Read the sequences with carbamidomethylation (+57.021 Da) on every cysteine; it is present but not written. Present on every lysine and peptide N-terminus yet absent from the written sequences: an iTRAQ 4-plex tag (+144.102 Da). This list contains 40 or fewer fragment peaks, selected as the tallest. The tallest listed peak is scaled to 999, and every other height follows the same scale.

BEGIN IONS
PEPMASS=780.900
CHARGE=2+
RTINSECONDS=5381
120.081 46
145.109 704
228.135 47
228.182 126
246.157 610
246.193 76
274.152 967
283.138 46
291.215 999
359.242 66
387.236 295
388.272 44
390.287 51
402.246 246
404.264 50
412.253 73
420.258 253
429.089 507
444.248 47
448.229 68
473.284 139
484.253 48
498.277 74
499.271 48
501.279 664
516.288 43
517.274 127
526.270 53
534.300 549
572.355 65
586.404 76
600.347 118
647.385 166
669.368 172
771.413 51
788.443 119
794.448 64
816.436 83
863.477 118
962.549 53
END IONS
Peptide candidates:
#1 ELNVS(ph)FINEK	99%
PTMs: phosphorylation on S5 | Molecular formula: C61[13C]6H110N15[15N]2O23P | Monoisotopic mass: 1559.7840 Da | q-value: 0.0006 | Measured neutral mass: 1559.785 Da | Residues whose order the peaks leave open: none
Peak identities: y1 291.22, b1 274.15, cleaved tag 145.11, b3 501.28, a1 246.16, y3 534.30, b2 387.24, y2 420.26, y2-H2O 402.25, b5-H3PO4 669.37, y4 647.39, a3 473.28, y3-NH3 517.27, y6-H3PO4 863.48, b4 600.35, b6-H3PO4 816.44, a2 359.24, a4 572.36, y5 794.45, y7-H3PO4 962.55, b3-NH3 484.25, internal LN 228.14, imm. F 120.08, y3-H2O 516.29

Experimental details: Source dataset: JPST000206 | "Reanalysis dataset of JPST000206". The biological source of the sample is Homo sapiens. Protein cleavage by trypsin. Measurements were performed with LTQ Orbitrap Velos as the instrument.